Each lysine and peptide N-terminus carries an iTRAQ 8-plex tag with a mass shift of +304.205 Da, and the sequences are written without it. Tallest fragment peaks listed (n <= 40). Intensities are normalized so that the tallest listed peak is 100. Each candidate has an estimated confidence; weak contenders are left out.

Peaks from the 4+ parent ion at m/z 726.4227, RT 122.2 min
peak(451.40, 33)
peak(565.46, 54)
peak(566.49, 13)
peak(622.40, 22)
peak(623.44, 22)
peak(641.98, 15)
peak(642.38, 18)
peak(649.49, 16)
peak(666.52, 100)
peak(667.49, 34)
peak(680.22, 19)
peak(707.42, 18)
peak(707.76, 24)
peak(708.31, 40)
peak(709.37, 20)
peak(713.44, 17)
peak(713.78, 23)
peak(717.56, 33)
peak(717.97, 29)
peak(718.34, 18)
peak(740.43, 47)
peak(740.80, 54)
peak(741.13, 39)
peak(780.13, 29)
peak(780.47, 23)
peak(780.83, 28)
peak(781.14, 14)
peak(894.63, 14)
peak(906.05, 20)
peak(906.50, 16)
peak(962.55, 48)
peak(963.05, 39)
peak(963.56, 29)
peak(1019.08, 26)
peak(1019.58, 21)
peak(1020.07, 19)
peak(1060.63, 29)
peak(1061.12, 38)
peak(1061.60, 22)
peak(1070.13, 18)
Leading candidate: VSPPTLVTDSTGTHLILTVTNK (fairly confident, 90%)
Modified residues: only the fixed ones; Formula: C115[13C]14H220N32[15N]2O40; Theoretical neutral mass: 2901.6636 Da; Mass error: -0.7 ppm; Share of listed intensity explained: 37%; Source protein: Myocardin-related transcription factor A (Mrtfa, Q8K4J6); Order not shown by the fragments: V1-P4, T5-L15, T18-V19
Explained peaks: 451.40 (y(1)); 565.46 (y(2)); 566.49 (y(2) isotope); 649.49 (y(3)-NH3); 666.52 (y(3)); 667.49 (y(3) isotope); 740.43 (y(18)(3+)); 906.05 (b(15)(2+)); 962.55 (b(16)(2+)); 1019.08 (b(17)(2+)); 1060.63 (b(18)-H2O(2+))

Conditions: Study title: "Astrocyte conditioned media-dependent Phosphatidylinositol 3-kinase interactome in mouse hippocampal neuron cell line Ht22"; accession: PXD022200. The analysed material came from Mus musculus. Sample conditions: strain: Ht22; material: cells; extract: PI3K p85 immunoprecipitate; mixed channels: astrocyte conditioned media x3, cell-free media x3, blocking-peptide negative control. Digestion was done with trypsin. Instrument and fragmentation method: Orbitrap Fusion, CID. Fragment masses are of low resolution, good to about 0.5 m/z.